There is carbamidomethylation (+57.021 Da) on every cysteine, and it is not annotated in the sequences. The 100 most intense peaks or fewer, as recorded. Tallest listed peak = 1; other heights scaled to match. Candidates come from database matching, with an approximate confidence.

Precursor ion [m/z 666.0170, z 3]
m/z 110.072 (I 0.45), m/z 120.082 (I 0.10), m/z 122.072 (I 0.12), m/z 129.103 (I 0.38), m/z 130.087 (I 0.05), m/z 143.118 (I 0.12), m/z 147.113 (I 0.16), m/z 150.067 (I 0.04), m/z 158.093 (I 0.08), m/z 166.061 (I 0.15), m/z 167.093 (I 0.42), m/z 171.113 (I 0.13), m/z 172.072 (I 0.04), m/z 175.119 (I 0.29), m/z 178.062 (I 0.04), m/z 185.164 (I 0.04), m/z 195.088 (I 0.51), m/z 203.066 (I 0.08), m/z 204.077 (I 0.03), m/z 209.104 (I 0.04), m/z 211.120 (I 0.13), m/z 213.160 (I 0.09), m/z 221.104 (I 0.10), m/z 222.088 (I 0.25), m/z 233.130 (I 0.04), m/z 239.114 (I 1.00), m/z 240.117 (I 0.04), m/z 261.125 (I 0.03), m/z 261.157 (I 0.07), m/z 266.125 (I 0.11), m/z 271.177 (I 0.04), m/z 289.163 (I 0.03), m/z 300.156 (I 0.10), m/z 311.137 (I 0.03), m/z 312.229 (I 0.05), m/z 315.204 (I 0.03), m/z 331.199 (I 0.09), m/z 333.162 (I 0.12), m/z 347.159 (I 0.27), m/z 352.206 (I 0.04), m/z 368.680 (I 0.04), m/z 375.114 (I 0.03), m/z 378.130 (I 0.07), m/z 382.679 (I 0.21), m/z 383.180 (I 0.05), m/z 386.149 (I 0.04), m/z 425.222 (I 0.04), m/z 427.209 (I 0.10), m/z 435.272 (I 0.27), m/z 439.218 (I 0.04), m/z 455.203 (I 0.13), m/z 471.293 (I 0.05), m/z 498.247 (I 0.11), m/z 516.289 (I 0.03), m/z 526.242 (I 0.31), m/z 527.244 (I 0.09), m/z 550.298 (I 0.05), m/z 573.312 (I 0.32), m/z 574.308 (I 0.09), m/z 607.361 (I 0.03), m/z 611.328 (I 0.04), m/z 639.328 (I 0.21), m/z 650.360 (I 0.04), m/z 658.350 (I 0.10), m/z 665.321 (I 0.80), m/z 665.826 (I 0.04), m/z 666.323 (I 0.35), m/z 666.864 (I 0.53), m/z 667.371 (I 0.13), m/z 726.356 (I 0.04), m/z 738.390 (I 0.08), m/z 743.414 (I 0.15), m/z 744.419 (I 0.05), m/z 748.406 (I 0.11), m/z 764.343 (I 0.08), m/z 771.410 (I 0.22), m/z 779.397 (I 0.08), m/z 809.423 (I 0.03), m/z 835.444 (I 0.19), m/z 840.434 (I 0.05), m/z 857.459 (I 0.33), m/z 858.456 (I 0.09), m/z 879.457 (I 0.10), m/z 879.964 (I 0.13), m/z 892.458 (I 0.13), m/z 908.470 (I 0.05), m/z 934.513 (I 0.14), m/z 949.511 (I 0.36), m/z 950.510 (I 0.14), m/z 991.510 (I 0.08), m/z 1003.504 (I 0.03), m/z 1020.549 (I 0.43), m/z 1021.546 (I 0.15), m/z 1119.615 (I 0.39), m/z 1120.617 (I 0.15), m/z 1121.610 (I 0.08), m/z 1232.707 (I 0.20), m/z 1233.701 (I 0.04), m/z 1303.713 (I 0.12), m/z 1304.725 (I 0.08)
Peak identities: 147.113 y1 +K, 331.199 y3 +PS, 650.360 y5 +RY, 779.397 y6 +E, 949.511 y8 +GI, 1020.549 y9 +A, 1119.615 y10 +V, 1232.707 y11 +I, 1303.713 y12 +A, 879.457 y16 2+, 239.114 b2 +TH, 347.159 b6 2+, 764.343 b7 +A, 382.679 b7 2+, 439.218 b8 2+ +I, 129.103 y1-H2O, 130.087 y1-NH3, 1003.504 y9-NH3, 221.104 b2-H2O, 211.120 a2, 266.125 int(GHA), 300.156 int(GIE), 455.203 int(HPYG), 526.242 int(PYGHA), 639.328 int(PYGHAI), 110.072 imm. H, 240.117 b2 iso1, 383.180 b7 2+ iso1, 527.244 int(PYGHA) iso1, 879.964 y16 2+ iso1, 950.510 y8 iso1, 1021.546 y9 iso1, 1120.617 y10 iso1, 1233.701 y11 iso1, 1304.725 y12 iso1
Peptide: THPYGHAIVAGIERYPSK (confidence 99%)
Modifications: none
Elemental formula: C91H138N26O25
Theoretical neutral mass: 1995.0326 Da
Error: -1.7 ppm
Bonds covered: 10 of 17
Organism: Neurospora crassa
Measured neutral mass: 1995.029 Da
Residues whose order the peaks leave open: T1-H2, P3-H6, G11-I12, R14-Y15, P16-S17

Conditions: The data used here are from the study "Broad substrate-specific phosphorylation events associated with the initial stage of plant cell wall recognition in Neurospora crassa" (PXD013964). The sample derives from Neurospora crassa. The sample: strain: FGSC 2489; genotype: wild type; medium: Vogel's salts, pre-grown on 2% sucrose; treatment: cellobiose; dose: 0.5%; time: 2 minute. The protease here was trypsin. Source instrument: Q Exactive.